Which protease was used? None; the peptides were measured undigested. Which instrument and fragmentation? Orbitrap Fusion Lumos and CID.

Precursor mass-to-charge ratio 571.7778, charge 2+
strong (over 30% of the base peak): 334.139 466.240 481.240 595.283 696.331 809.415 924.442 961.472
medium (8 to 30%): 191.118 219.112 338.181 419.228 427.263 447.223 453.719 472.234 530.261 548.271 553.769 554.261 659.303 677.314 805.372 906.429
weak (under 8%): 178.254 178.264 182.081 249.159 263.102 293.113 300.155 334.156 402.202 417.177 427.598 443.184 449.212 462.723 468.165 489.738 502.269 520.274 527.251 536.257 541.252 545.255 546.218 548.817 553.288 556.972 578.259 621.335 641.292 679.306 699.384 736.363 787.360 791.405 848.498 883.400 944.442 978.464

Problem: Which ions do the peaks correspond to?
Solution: 182.081 [y_1] | 338.181 [y_2] | 466.240 [y_3] | 595.283 [y_4] | 696.331 [y_5] | 809.415 [y_6] | 924.442 [y_7] | 462.723 [y_7^2] | 536.257 [y_8^2] | 219.112 [b_2] | 334.139 [b_3] | 447.223 [b_4] | 548.271 [b_5] | 677.314 [b_6] | 805.372 [b_7] | 961.472 [b_8] | 481.240 [b_8^2] | 449.212 [y_3-NH3] | 578.259 [y_4-NH3] | 679.306 [y_5-NH3] | 791.405 [y_6-H2O] | 906.429 [y_7-H2O] | 453.719 [y_7-H2O^2] | 527.251 [y_8-H2O^2] | 530.261 [b_5-H2O] | 659.303 [b_6-H2O] | 787.360 [b_7-H2O] | 944.442 [b_8-NH3] | 472.234 [b_8-H2O^2] | 191.118 [a_2] | 419.228 [a_4] | 520.274 [a_5] | 263.102 [int. FD]

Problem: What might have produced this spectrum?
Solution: AFDLTEQRY
Confidence: firm, 99%

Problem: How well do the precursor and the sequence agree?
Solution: The m/z calculates to 571.7775, so the error is +0.6 ppm.

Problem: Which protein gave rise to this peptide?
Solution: Serine/threonine-protein kinase tousled-like 2 (TLK2, Q86UE8), residues 479 to 487.

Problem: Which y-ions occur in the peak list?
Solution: y1, y2, y3, y4, y5, y6, y7 and y8.

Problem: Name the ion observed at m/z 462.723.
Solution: You are looking at y_7^2 at m/z 462.723, which corresponds to the last 7 residues (DLTEQRY), charge 2+.